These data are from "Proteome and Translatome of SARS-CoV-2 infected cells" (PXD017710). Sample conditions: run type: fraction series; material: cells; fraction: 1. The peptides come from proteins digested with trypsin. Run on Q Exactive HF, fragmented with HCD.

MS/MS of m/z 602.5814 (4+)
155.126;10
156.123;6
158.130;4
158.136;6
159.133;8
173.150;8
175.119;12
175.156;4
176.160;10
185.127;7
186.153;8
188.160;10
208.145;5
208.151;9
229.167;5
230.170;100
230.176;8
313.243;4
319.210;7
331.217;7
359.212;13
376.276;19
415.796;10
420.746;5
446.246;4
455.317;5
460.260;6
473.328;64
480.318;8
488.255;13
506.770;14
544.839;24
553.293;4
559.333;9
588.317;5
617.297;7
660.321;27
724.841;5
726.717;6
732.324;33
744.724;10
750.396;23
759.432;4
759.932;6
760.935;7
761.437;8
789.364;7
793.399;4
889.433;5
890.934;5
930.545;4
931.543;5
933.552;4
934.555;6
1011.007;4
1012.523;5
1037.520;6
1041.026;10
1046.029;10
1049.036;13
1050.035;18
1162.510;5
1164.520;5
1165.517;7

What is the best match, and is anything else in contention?
#1 [+229.1629]-EEEDK[+229.1629]DDEEK[+229.1629]PK[+229.1629] | 99%

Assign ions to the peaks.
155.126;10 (none)
156.123;6 (none)
158.130;4 (none)
158.136;6 (none)
159.133;8 (none)
173.150;8 (none)
175.119;12 (none)
175.156;4 (none)
176.160;10 (none)
185.127;7 (none)
186.153;8 (none)
188.160;10 (none)
208.145;5 (none)
208.151;9 (none)
229.167;5 (none)
230.170;100 (cleaved tag)
230.176;8 (none)
313.243;4 (none)
319.210;7 (none)
331.217;7 (a(1))
359.212;13 (b(1))
376.276;19 (y(1))
415.796;10 (y(3) 2+)
420.746;5 (none)
446.246;4 (none)
455.317;5 (y(2)-H2O)
460.260;6 (a(2))
473.328;64 (y(2))
480.318;8 (y(4) 2+)
488.255;13 (b(2))
506.770;14 (none)
544.839;24 (y(5) 2+)
553.293;4 (none)
559.333;9 (y(8) 3+)
588.317;5 (int DK[+229.1629]D)
617.297;7 (b(3))
660.321;27 (b(7) 2+)
724.841;5 (b(8) 2+)
726.717;6 (none)
732.324;33 (b(4))
744.724;10 (none)
750.396;23 (none)
759.432;4 (none)
759.932;6 (none)
760.935;7 (none)
761.437;8 (none)
789.364;7 (b(9) 2+)
793.399;4 (none)
889.433;5 (none)
890.934;5 (none)
930.545;4 (none)
931.543;5 (none)
933.552;4 (none)
934.555;6 (none)
1011.007;4 (none)
1012.523;5 (none)
1037.520;6 (none)
1041.026;10 (none)
1046.029;10 (none)
1049.036;13 (none)
1050.035;18 (none)
1162.510;5 (none)
1164.520;5 (none)
1165.517;7 (none)

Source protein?
Heat shock protein HSP 90-beta (HSP90AB1, P08238), residues 238 to 249 (not unique: other genes encoding it, 1).

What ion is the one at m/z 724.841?
m/z 724.841 corresponds to b(8) 2+, i.e. the first 8 residues (EEEDKDDE), charge 2+.

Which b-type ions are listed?
b1, b2, b3, b4, b7, b8 and b9.

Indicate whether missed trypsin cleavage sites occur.
1, on the C-terminal side of K5.